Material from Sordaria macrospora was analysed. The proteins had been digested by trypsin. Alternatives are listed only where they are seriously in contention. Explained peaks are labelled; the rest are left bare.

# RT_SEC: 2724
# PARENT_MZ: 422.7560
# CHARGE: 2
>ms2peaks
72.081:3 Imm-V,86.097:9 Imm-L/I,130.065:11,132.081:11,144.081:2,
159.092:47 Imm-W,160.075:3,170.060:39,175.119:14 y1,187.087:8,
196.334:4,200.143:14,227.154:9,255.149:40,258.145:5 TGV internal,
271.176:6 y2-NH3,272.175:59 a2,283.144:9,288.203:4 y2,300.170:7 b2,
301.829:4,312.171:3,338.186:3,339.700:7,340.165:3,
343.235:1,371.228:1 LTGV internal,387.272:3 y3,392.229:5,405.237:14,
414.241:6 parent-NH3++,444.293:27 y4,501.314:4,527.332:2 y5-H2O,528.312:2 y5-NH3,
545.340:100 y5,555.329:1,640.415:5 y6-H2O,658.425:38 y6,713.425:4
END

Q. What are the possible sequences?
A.
* WLTGVIR, near certain